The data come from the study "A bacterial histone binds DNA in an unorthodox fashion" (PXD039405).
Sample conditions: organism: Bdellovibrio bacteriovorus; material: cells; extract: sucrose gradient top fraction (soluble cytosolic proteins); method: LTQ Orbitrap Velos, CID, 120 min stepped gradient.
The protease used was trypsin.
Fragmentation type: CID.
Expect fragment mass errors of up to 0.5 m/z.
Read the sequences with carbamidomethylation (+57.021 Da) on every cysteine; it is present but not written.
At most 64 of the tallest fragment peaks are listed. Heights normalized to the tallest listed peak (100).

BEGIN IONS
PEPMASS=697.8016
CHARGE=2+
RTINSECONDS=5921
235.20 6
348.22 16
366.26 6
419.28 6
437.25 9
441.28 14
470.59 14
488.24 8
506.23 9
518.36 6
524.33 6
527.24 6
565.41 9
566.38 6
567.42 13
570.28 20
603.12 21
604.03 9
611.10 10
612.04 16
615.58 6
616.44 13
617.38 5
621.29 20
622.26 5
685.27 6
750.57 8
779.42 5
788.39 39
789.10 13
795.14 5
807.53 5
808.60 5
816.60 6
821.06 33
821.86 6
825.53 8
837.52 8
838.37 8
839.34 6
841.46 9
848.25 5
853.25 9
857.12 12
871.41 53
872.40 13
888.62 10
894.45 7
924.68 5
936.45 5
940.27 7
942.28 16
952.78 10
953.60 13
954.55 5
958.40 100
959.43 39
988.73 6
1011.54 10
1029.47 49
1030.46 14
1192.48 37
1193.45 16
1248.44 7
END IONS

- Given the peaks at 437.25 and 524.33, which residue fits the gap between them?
  Observed difference: 87.08. Matching residue: serine (S). Residue mass: 87.03.

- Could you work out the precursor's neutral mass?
  It is 1393.589 Da, since (m/z − 1.00728) × 2 gives that value.

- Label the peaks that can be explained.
  348.22  b3-H2O
366.26  b3
419.28  b4-H2O
437.25  b4
441.28  y3
506.23  b5-H2O
524.33  b5
570.28  y4
685.27  y5
871.41  y6
872.40  y6 iso1
936.45  b8-H2O
958.40  y7
959.43  y7 iso1
1011.54  y8-H2O
1029.47  y8
1030.46  y8 iso1
1192.48  y9
1193.45  y9 iso1
1248.44  b10

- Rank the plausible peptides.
  TTYASWDEFM(ox)K, probability 99%

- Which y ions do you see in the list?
  y3, y4, y5, y6, y7, y8 and y9.

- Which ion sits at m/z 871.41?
  Ion y6 is the peak at m/z 871.41: the last 6 residues (WDEFMK), charge 1+.

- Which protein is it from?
  RNA methyltransferase, TrmH family, group 1 (Bd3538, Q6MHK3, Bdellovibrio bacteriovorus), residues 63 to 73.

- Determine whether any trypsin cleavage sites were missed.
  There are none.